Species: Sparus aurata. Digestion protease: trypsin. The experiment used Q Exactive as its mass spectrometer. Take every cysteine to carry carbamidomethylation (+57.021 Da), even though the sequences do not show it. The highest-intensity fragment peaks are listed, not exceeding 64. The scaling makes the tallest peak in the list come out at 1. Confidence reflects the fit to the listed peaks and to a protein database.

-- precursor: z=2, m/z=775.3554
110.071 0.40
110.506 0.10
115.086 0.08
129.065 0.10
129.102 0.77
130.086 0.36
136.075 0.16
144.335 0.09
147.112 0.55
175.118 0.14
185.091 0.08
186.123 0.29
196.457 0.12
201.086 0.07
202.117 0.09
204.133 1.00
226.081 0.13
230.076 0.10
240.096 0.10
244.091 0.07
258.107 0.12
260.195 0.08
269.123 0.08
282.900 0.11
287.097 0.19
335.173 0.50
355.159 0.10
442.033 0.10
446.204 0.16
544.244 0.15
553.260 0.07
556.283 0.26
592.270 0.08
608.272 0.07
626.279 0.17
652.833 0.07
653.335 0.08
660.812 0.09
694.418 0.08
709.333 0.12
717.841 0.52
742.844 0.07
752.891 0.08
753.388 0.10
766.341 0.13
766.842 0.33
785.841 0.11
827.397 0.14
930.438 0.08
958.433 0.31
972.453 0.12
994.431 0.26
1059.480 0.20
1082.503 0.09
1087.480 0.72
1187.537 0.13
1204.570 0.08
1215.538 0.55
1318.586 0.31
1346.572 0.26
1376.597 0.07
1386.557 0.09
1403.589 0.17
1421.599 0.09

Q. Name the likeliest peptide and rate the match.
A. {"DNGIRPSSMEQMGK": "99%"}

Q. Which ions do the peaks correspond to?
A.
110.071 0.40 unknown
110.506 0.10 unknown
115.086 0.08 unknown
129.065 0.10 unknown
129.102 0.77 y1-H2O
130.086 0.36 y1-NH3
136.075 0.16 unknown
144.335 0.09 unknown
147.112 0.55 y1
175.118 0.14 unknown
185.091 0.08 internal-PS
186.123 0.29 y2-H2O
196.457 0.12 unknown
201.086 0.07 unknown
202.117 0.09 unknown
204.133 1.00 y2
226.081 0.13 unknown
230.076 0.10 b2
240.096 0.10 internal-EQ-H2O
244.091 0.07 unknown
258.107 0.12 internal-EQ
260.195 0.08 unknown
269.123 0.08 unknown
282.900 0.11 unknown
287.097 0.19 b3
335.173 0.50 y3
355.159 0.10 unknown
442.033 0.10 unknown
446.204 0.16 y4-NH3
544.244 0.15 b10++
553.260 0.07 unknown
556.283 0.26 b5
592.270 0.08 y5
608.272 0.07 b11++
626.279 0.17 unknown
652.833 0.07 unknown
653.335 0.08 b6
660.812 0.09 unknown
694.418 0.08 unknown
709.333 0.12 y13-NH3++
717.841 0.52 y13++
742.844 0.07 unknown
752.891 0.08 unknown
753.388 0.10 unknown
766.341 0.13 precursor-H2O++
766.842 0.33 precursor-NH3++
785.841 0.11 unknown
827.397 0.14 b8
930.438 0.08 a9
958.433 0.31 b9
972.453 0.12 unknown
994.431 0.26 y9
1059.480 0.20 a10
1082.503 0.09 unknown
1087.480 0.72 b10
1187.537 0.13 a11
1204.570 0.08 unknown
1215.538 0.55 b11
1318.586 0.31 a12
1346.572 0.26 b12
1376.597 0.07 unknown
1386.557 0.09 b13-NH3
1403.589 0.17 b13
1421.599 0.09 unknown